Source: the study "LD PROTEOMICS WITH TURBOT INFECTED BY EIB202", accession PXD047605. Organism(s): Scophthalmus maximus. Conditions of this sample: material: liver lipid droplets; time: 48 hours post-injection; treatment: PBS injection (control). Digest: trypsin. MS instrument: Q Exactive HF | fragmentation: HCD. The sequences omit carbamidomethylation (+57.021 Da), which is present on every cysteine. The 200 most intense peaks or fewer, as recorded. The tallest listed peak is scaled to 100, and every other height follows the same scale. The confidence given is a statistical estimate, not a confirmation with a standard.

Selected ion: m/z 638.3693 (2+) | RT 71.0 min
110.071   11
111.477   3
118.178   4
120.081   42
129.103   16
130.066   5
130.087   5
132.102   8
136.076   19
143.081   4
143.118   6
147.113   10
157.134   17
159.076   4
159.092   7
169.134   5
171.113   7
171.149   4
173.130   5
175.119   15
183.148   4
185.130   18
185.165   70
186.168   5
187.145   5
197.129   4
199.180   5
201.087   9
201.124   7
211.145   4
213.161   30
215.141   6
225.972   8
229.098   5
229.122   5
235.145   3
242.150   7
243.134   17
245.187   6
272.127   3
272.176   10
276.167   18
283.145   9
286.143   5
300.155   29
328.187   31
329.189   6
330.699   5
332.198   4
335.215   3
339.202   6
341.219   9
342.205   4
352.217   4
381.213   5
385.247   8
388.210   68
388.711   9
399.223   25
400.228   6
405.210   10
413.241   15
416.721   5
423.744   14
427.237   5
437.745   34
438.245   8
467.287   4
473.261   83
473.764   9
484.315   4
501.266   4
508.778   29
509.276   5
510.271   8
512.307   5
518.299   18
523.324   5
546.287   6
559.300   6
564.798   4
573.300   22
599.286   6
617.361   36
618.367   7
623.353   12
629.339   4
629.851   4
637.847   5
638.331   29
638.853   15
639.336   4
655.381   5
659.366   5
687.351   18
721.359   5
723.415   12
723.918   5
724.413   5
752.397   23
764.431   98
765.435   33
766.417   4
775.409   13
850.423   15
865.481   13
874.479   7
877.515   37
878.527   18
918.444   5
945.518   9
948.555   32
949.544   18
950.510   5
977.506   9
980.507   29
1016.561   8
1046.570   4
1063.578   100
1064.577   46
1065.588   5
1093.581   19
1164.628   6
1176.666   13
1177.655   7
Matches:
1) VLDALFVLETR, 0.99
Mods: none; Cleavages seen: 10 of 10
Ion assignments: 1063.578 -> y9; 764.431 -> y6; 185.165 -> a2; 1064.577 -> y9 isotope; 120.081 -> immonium F; 877.515 -> y7; 617.361 -> y5; 765.435 -> y6 isotope; 948.555 -> y8; 328.187 -> b3; 213.161 -> b2; 300.155 -> LDA internal; 399.223 -> b4; 276.167 -> y2; 518.299 -> y4; 243.134 -> LE internal; 175.119 -> y1; 1176.666 -> y10; 405.210 -> y3; 618.367 -> y5 isotope; 329.189 -> b3 isotope; 215.141 -> LE-28 internal; 400.228 -> b4 isotope; 512.307 -> b5; 381.213 -> b4-18; 186.168 -> a2 isotope; 1065.588 -> y9 2nd isotope; 484.315 -> a5; 332.198 -> ALF internal; 342.205 -> VLE internal; 501.266 -> y4-17; 629.851 -> precursor-17(2+)
Apparently also in the isolation window: LALDLEIATYR [z=2] - 185.130 -> b2; 413.241 -> b4; 510.271 -> y4; 623.353 -> y5; 752.397 -> y6; 865.481 -> y7; 980.507 -> y8; 1164.628 -> y10